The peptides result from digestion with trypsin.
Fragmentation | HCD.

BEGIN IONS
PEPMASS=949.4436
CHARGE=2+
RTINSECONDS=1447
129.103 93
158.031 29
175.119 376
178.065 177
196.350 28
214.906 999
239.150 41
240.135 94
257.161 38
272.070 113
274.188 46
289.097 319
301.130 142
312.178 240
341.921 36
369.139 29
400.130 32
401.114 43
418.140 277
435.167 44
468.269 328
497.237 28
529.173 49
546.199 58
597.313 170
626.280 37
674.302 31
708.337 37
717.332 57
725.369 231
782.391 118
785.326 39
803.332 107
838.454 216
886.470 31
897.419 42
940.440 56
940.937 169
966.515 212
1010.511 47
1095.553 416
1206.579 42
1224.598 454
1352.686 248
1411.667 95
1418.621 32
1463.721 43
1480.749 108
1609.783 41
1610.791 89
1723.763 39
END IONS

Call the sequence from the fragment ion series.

With m/z 949.4436 and charge 2+, the precursor has a neutral mass of 1896.873 Da.

The y-ion series, read from the C-terminus, with a start of 19.018 (water plus a proton):
y1 175.119: +156.101 = R
y2 312.178: +137.059 = H
y 468.269: +156.091 = possibly R, or G + V
y 597.313: +129.044 = E
y 725.369: +128.056 = Q
y 838.454: +113.085 = L/I
y 966.515: +128.061 = Q
y 1095.553: +129.038 = E
y 1224.598: +129.045 = E
y 1352.686: +128.088 = K
y 1480.749: +128.063 = Q
y 1609.783: +129.034 = E
Subtracting the last y ion from MH+: 288.10 = possibly C(+57.02) + Q

The b-ion series, read from the N-terminus, with a start of 1.007 (one proton):
b2 289.097: +288.090 = possibly C(+57.02) + Q
b3 418.140: +129.043 = E
b4 546.199: +128.059 = Q
b5 674.302: +128.103 = K
b6 803.332: +129.030 = E
b 1723.763: +920.431 = an unresolved gap
Gap between the last b ion and the whole peptide (MH+, less water): 156.11 = R

These steps get as far as (288.090 Da)EQKEEQLQE(156.091 Da)HR, leaving the gaps open. L = Leu or Ile.

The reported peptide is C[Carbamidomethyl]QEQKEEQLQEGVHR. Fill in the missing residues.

C[Carbamidomethyl]Q accounts for the 288.090 gap (calc. 288.089).
GV accounts for the 156.091 gap (calc. 156.090).
Total: 1896.875 Da calculated, 1896.873 Da from the precursor.

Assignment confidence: 99%
Peak assignments: 175.119 y1, 257.161 internal-QK, 272.070 b2-NH3, 289.097 b2, 312.178 y2, 400.130 b3-H2O, 401.114 b3-NH3, 418.140 b3, 468.269 y4, 529.173 b4-NH3, 546.199 b4, 597.313 y5, 674.302 b5, 708.337 y6-NH3, 725.369 y6, 785.326 b6-H2O, 803.332 b6, 838.454 y7, 940.440 p-H2O(2+), 940.937 p-NH3(2+), 966.515 y8, 1095.553 y9, 1206.579 y10-H2O, 1224.598 y10, 1352.686 y11, 1463.721 y12-NH3, 1480.749 y12, 1609.783 y13, 1723.763 b14